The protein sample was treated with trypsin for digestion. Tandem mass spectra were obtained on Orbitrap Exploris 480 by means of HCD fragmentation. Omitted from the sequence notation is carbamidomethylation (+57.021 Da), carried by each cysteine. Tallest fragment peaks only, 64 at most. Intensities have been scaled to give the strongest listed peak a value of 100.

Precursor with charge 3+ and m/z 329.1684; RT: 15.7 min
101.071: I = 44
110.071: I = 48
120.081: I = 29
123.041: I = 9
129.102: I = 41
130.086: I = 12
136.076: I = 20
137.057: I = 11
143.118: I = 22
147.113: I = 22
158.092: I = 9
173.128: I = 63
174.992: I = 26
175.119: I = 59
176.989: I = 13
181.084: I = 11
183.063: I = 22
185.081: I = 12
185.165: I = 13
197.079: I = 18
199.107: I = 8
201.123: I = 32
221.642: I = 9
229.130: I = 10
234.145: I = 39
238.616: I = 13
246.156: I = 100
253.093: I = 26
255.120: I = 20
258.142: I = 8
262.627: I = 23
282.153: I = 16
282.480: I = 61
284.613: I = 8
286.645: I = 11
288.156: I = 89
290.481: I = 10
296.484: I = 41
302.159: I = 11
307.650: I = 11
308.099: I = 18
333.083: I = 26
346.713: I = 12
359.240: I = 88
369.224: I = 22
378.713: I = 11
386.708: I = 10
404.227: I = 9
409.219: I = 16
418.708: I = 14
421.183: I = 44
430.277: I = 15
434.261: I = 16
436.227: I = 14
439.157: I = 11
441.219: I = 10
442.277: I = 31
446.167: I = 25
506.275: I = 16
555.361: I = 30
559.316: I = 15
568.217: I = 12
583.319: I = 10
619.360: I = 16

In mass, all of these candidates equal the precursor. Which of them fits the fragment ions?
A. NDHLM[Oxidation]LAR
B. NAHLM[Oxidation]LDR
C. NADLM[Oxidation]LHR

Option A. Series b and y, matched ions: 7 for A, 2 for B and 2 for C.

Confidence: 0.99
Peak labels: 246.16 y2, 359.24 y3, 175.12 y1, 110.07 immonium H, 442.28 y4-CH4SO, 555.36 y5-CH4SO, 506.28 y4, 619.36 y5, 436.23 y7++, 346.71 y6-CH4SO++, 378.71 y6++, 229.13 y2-NH3, 158.09 y1-NH3, 404.23 y7-CH4SO++